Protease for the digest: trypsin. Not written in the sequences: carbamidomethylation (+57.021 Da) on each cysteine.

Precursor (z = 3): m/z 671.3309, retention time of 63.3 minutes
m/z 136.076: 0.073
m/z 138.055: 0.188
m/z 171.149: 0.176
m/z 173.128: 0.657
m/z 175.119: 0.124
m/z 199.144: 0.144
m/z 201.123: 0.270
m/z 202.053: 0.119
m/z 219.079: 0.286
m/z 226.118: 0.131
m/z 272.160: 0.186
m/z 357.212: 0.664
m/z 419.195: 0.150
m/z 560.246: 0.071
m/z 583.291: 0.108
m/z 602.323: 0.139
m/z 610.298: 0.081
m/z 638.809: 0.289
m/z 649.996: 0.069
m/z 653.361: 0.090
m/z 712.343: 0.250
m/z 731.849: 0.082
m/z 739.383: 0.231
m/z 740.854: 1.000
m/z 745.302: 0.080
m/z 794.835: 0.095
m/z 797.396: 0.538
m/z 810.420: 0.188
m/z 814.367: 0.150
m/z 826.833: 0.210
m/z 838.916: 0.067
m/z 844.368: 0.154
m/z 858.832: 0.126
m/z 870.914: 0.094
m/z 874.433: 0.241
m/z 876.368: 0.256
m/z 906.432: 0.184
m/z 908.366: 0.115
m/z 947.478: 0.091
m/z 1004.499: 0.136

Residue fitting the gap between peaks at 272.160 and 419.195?
Gap of 147.035 observed, consistent with residue mass 147.035 for methionine (M) with oxidation.

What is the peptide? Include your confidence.
1) TVAM(ox)IGFGSQGHAHAENLR, 99%

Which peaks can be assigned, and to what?
173.13 (a2); 175.12 (y1); 201.12 (b2); 219.08 (int. AM(ox)); 272.16 (b3); 419.20 (b4); 602.32 (y5); 610.30 (y11^2); 638.81 (y12^2); 650.00 (p-CH4SO^3); 712.34 (y13^2); 731.85 (y14-H2O^2); 739.38 (y6); 740.85 (y14^2); 797.40 (y15^2); 810.42 (y7); 838.92 (y16-CH4SO^2); 870.91 (y16^2); 874.43 (y17-CH4SO^2); 906.43 (y17^2); 947.48 (y8); 1004.50 (y9)